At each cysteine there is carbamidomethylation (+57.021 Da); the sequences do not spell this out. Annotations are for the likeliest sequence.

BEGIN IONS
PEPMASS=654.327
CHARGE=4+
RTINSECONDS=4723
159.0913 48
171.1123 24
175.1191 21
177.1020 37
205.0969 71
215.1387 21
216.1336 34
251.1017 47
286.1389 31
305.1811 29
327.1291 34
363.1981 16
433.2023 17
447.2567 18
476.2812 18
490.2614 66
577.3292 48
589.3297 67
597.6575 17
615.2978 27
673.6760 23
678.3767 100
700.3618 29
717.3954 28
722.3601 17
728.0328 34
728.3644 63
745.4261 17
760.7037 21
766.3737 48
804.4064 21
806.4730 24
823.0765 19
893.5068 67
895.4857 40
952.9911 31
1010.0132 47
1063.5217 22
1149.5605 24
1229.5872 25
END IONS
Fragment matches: y1 +R 175.1191 | y3 +TS 363.1981 | y4 +I 476.2812 | y5 +T 577.3292 | y6 +T 678.3767 | y7 +K 806.4730 | y8 +S 893.5068 | y8(2+) 447.2567 | y14(2+) 745.4261 | y17(2+) +AND 895.4857 | y18(2+) +D 952.9911 | y19(2+) +N 1010.0132 | y19(3+) 673.6760 | y20(3+) +Y 728.0328 | y21(3+) +D 766.3737 | y23(3+) +GL 823.0765 | b2 +FG 205.0969 | a2 177.1020 | GL internal 171.1123 | TI internal 215.1387 | SK internal 216.1336 | GLD internal 286.1389 | y20(3+)+i 728.3644
Assignment: FGLDYNDANDRAVNGVSKTTITSR, very high
Modifications: none | Elemental formula: C110H176N34O40 | Calculated monoisotopic mass: 2613.2783 Da | Backbone bonds with an ion: 15 of 23 | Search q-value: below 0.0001 | From protein: Outer membrane porin (SPO3430, Q5LMY2) | Position in protein: 37-60 | Taxon: Ruegeria pomeroyi
Likely co-fragmented peptide: AAVDSGYAPNDWQVGQTGK, charge 3, m/z 655.31; its peaks: y3 305.1811 | y5 490.2614 | y6 589.3297 | y11 1229.5872

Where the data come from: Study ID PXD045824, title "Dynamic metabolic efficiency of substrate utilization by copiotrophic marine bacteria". Species listed for the study: Alteromonas macleodii and Ruegeria pomeroyi DSS-3. Protease: trypsin. The mass spectrometer used for acquisition was Orbitrap Fusion.